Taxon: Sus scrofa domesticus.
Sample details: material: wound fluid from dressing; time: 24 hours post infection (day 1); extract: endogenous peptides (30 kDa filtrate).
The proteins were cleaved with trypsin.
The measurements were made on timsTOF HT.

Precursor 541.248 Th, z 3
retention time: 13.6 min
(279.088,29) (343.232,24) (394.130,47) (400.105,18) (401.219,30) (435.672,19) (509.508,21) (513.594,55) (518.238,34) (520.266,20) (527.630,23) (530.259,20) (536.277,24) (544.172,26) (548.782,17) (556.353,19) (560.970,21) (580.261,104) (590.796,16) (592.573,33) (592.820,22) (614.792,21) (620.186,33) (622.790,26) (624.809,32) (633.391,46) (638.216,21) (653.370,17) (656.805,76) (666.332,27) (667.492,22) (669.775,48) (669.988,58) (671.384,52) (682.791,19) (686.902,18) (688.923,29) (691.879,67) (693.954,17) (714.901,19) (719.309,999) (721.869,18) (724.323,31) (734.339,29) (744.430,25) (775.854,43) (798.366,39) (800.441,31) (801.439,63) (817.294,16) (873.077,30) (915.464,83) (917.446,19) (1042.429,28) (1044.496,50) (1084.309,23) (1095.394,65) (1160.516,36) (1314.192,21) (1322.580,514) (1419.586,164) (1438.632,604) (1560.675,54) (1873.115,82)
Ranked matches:
1) AIDYDEDEDGRPKV (99%)
Mods: none | Molecular formula: C68H104N18O28 | Calculated mass: 1620.7267 Da | Explained intensity: 48% | Neutral mass: 1620.722 Da | Termini: one end was not made by the enzyme
Peak annotations: y3 (343.232); y5 (556.353); y6 (671.384); y7 (800.441); y8 (915.464); y9 (1044.496); y10^2+ (580.261); y11 (1322.580); y12^2+ (719.309); y13^2+ (775.854); y6-H2O (653.370); y12-H2O (1419.586)